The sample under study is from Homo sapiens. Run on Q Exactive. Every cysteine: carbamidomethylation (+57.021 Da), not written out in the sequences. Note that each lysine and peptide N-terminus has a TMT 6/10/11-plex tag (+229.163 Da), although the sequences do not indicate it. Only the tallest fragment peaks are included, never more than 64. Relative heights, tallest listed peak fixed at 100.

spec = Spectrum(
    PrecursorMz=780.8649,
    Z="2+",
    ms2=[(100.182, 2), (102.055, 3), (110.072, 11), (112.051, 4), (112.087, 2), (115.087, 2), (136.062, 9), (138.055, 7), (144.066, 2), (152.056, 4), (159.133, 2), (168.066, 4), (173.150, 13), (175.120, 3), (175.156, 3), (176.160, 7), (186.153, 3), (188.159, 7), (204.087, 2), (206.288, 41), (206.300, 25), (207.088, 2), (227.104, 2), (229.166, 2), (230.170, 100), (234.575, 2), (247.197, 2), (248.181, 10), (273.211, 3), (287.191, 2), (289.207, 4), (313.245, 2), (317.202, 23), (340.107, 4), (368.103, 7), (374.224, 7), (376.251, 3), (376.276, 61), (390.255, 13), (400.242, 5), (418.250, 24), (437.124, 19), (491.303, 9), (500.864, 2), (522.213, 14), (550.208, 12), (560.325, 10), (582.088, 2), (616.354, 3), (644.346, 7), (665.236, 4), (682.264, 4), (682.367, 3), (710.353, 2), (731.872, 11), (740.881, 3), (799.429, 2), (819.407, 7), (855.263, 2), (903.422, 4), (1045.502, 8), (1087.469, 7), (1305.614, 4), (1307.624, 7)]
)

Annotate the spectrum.
102.055 immonium E, 230.170 tag ion, 289.207 a1, 317.202 b1, 376.276 y1, 390.255 a2, 400.242 b2-H2O, 418.250 b2, 491.303 y2, 560.325 y3-H3PO4, 616.354 a4, 644.346 b4, 731.872 precursor-H3PO4++, 819.407 y6-H3PO4, 903.422 b7, 1045.502 y8-H3PO4, 1087.469 b9-H3PO4

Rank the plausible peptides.
STPESGDS(ph)DK (confident, 98%)

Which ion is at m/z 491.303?
At m/z 491.303: y2, corresponding to the last 2 residues (DK), charge 1+.

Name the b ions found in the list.
b1, b2, b4 and b7.

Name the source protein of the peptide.
OTU domain-containing protein 7B (OTUD7B, Q6GQQ9), residues 460 to 469.